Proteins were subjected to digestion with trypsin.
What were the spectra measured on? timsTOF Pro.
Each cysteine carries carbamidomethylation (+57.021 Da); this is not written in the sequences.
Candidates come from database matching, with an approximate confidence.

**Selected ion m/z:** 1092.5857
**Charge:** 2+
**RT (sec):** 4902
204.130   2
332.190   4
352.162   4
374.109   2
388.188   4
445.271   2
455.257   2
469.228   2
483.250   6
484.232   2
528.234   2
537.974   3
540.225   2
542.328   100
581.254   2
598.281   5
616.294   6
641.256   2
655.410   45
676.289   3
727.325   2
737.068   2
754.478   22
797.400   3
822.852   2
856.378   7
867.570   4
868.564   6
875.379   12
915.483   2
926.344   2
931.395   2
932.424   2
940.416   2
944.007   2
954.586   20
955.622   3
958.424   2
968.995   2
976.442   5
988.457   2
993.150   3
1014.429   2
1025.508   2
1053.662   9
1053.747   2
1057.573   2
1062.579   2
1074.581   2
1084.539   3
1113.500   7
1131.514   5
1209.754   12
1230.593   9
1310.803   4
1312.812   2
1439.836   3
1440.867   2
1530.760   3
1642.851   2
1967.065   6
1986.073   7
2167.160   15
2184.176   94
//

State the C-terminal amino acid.
It is lysine (K).

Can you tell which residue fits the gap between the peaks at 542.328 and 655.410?
A gap of 113.082 fits leucine or isoleucine (L/I), residue mass 113.084.

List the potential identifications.
AQTSIDEETGVVSIVLPIQGK
Certainty: 0.99

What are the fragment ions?
332.190 = y3; 445.271 = y4; 542.328 = y5; 655.410 = y6; 754.478 = y7; 867.570 = y8; 954.586 = y9; 1053.662 = y10; 1209.754 = y12; 1310.803 = y13; 1439.836 = y14; 388.188 = b4; 616.294 = b6; 1131.514 = b11; 1230.593 = b12; 1642.851 = b16; 1967.065 = y19-H2O; 483.250 = b5-H2O; 484.232 = b5-NH3; 598.281 = b6-H2O; 727.325 = b7-H2O; 856.378 = b8-H2O; 1014.429 = b10-H2O; 1113.500 = b11-H2O; 2184.176 = precursor